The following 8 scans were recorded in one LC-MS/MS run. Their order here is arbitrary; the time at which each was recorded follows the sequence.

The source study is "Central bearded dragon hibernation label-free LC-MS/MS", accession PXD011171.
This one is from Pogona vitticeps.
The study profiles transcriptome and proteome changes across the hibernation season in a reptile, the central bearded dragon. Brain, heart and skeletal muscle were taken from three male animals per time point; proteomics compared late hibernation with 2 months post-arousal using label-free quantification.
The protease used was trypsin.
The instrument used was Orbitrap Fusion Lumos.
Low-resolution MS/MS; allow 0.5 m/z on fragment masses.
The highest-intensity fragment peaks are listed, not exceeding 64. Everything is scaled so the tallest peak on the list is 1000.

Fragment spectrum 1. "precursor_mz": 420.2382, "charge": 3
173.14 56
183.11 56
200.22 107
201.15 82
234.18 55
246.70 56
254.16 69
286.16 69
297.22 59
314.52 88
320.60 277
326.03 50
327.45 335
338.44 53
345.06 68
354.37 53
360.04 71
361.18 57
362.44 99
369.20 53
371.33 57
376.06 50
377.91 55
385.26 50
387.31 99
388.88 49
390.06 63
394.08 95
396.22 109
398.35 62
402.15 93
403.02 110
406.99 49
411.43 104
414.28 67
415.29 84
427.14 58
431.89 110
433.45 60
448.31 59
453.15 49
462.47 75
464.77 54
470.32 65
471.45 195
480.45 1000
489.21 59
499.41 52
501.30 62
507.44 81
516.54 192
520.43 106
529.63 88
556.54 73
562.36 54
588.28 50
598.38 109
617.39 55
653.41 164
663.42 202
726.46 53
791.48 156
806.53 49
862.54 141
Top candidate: EAVPAKTEAKSK
How sure: 0.99
Competing matches: none
Ion assignments: 234.18 is y2+ | 433.45 is y4+ | 562.36 is y5+ | 663.42 is y6+ | 791.48 is y7+ | 396.22 is y7++ | 862.54 is y8+ | 431.89 is y8++ | 480.45 is y9++ | 320.60 is y9+++ | 415.29 is y4-H2O+ | 387.31 is y7-H2O++ | 471.45 is y9-H2O++ | 183.11 is b2-H2O+ | 173.14 is a2+
RT: 24.7 min

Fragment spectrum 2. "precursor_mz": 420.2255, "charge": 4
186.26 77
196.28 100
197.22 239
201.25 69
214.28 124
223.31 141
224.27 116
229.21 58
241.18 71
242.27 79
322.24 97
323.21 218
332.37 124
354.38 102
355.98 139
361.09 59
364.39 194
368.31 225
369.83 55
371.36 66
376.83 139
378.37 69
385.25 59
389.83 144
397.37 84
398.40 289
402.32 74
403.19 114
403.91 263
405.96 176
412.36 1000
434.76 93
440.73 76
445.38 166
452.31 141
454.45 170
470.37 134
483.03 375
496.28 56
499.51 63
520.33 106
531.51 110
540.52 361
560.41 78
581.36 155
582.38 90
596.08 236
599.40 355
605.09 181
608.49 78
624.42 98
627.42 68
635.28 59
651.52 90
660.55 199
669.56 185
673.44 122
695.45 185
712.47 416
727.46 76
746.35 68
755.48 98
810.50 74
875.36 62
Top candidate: QIVEEDGPHLDLGKK
How sure: 0.99
Competing matches: none
Ion assignments: 332.37 is y3+ | 445.38 is y4+ | 223.31 is y4++ | 560.41 is y5+ | 673.44 is y6+ | 810.50 is y7+ | 405.96 is y7++ | 454.45 is y8++ | 483.03 is y9++ | 540.52 is y10++ | 605.09 is y11++ | 669.56 is y12++ | 242.27 is b2+ | 470.37 is b4+ | 599.40 is b5+ | 434.76 is b8++ | 323.21 is b3-H2O+ | 452.31 is b4-H2O+ | 581.36 is b5-H2O+
RT: 43.6 min

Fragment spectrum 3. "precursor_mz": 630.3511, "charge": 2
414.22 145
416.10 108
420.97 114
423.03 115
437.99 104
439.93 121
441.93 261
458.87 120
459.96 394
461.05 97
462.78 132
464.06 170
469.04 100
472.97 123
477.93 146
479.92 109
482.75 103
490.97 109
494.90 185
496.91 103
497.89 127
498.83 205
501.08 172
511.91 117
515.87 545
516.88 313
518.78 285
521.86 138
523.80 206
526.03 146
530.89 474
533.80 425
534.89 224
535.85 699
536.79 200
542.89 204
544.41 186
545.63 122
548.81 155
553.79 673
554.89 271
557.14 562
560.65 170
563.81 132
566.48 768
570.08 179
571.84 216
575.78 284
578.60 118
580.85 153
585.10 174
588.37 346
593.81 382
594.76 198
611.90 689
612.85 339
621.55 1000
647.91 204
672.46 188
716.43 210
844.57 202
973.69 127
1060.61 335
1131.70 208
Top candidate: KASEKKPASGEK
How sure: 0.99
Competing matches: none
Ion assignments: 588.37 is y6+ | 716.43 is y7+ | 844.57 is y8+ | 423.03 is y8++ | 973.69 is y9+ | 1060.61 is y10+ | 530.89 is y10++ | 1131.70 is y11+ | 566.48 is y11++ | 416.10 is b4+ | 544.41 is b5+ | 672.46 is b6+ | 621.55 is parent-H2O++
RT: 20.5 min

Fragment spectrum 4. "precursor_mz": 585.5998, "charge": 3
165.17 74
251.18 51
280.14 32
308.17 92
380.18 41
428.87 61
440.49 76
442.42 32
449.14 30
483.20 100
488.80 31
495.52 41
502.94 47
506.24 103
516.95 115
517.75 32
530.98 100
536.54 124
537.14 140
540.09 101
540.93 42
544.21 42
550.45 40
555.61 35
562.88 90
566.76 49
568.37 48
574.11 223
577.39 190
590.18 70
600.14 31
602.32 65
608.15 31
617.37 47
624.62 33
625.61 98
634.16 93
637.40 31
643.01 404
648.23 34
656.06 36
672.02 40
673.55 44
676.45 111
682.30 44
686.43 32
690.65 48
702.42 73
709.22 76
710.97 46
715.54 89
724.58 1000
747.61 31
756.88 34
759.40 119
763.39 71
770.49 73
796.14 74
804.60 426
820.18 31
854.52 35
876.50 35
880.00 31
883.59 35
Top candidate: FC(cam)YHDRLSVAGNC(cam)R
How sure: 0.99
Competing matches: none
Ion assignments: 449.14 is y3+ | 506.24 is y4+ | 577.39 is y5+ | 676.45 is y6+ | 763.39 is y7+ | 876.50 is y8+ | 516.95 is y9++ | 643.01 is y11++ | 724.58 is y12++ | 804.60 is y13++ | 308.17 is b2+ | 540.09 is b8++ | 625.61 is b10++ | 710.97 is b12++ | 634.16 is y11-H2O++ | 715.54 is y12-H2O++ | 280.14 is a2+
RT: 41.0 min

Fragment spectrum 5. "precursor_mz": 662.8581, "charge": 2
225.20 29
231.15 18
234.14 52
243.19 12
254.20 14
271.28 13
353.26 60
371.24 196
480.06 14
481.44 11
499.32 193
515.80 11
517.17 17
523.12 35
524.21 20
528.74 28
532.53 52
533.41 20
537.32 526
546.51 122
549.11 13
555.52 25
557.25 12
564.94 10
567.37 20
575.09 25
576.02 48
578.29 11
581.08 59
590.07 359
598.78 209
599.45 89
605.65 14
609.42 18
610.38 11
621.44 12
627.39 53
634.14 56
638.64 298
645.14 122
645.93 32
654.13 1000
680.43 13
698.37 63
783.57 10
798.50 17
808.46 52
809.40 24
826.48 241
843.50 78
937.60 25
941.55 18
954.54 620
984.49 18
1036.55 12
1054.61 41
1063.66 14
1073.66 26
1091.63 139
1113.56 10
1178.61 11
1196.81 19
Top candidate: NRIDQAQKHSK
How sure: 0.99
Competing matches: none
Ion assignments: 234.14 is y2+ | 371.24 is y3+ | 1054.61 is y9+ | 954.54 is b8+ | 1091.63 is b9+ | 546.51 is b9++ | 1178.61 is b10+ | 590.07 is b10++ | 353.26 is y3-H2O+ | 937.60 is b8-NH3+ | 1073.66 is b9-H2O+ | 537.32 is b9-H2O++ | 599.45 is a5+ | 499.32 is b4+ or y4+ | 826.48 is y7+ or b7+ | 654.13 is parent-H2O++
RT: 25.0 min

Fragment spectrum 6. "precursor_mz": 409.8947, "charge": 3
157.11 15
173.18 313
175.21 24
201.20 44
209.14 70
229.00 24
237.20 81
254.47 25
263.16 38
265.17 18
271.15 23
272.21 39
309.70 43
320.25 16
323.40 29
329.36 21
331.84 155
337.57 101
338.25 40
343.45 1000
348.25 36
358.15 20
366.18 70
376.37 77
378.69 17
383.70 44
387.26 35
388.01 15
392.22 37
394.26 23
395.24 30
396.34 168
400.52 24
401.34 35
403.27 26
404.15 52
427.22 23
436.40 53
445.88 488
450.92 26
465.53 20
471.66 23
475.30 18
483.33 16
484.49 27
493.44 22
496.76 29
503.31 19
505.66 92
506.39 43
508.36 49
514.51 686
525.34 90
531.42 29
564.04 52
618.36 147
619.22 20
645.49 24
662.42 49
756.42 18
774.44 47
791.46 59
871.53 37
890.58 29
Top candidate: TVHVEHPRPR
How sure: 0.99
Competing matches: none
Ion assignments: 175.21 is y1+ | 272.21 is y2+ | 525.34 is y4+ | 662.42 is y5+ | 331.84 is y5++ | 791.46 is y6+ | 396.34 is y6++ | 890.58 is y7+ | 445.88 is y7++ | 514.51 is y8++ | 564.04 is y9++ | 201.20 is b2+ | 338.25 is b3+ | 508.36 is y4-NH3+ | 173.18 is a2+ | 337.57 is y8-H2O+++ or y8-NH3+++ | 343.45 is y8+++ or b6-H2O++ | 505.66 is y8-H2O++ or y8-NH3++
RT: 28.3 min

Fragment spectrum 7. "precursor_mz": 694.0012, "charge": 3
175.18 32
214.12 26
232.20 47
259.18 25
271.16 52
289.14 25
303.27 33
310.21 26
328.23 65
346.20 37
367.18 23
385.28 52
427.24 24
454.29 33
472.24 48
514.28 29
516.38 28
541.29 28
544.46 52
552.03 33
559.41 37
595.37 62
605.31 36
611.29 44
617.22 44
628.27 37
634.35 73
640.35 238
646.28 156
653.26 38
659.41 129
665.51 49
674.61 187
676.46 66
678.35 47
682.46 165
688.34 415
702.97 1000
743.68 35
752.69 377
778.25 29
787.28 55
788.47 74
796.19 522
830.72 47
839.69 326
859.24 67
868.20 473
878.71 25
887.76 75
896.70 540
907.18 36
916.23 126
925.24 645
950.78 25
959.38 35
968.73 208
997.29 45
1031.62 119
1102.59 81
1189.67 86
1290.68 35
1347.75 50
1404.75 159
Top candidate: SGSGGGSSVGGTSANEEDLKKR
How sure: 0.99
Competing matches: none
Ion assignments: 175.18 is y1+ | 303.27 is y2+ | 544.46 is y4+ | 659.41 is y5+ | 788.47 is y6+ | 1031.62 is y8+ | 1102.59 is y9+ | 552.03 is y9++ | 1189.67 is y10+ | 595.37 is y10++ | 1290.68 is y11+ | 1347.75 is y12+ | 674.61 is y12++ | 1404.75 is y13+ | 702.97 is y13++ | 752.69 is y14++ | 796.19 is y15++ | 839.69 is y16++ | 868.20 is y17++ | 896.70 is y18++ | 925.24 is y19++ | 968.73 is y20++ | 232.20 is b3+ | 289.14 is b4+ | 346.20 is b5+ | 676.46 is b9+ | 916.23 is y19-H2O++ | 214.12 is b3-H2O+ | 271.16 is b4-H2O+ | 328.23 is b5-H2O+ | 385.28 is b6-H2O+ | 472.24 is b7-H2O+ | 640.35 is y20-H2O+++ or y20-NH3+++ | 646.28 is y20+++ or y11++ | 688.34 is parent-H2O+++
RT: 31.7 min

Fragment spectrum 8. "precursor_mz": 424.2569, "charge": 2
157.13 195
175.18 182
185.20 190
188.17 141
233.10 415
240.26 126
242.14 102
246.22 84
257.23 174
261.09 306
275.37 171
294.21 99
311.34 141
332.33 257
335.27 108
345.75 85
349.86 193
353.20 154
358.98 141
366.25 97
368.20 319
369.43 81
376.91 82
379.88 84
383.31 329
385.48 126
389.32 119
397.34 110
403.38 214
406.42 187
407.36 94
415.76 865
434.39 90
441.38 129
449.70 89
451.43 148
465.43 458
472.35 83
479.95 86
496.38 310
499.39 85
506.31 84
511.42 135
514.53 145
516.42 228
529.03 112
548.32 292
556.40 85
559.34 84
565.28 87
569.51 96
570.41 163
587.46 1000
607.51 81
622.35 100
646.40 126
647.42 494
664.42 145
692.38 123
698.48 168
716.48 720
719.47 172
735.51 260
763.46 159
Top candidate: MEAIKKK
How sure: 0.95
Competing matches: none
Ion assignments: 275.37 is y2+ | 403.38 is y3+ | 516.42 is y4+ | 587.46 is y5+ | 716.48 is y6+ | 261.09 is b2+ | 257.23 is y2-H2O+ | 499.39 is y4-NH3+ | 570.41 is y5-NH3+ | 698.48 is y6-H2O+ | 233.10 is a2+
RT: 34.5 min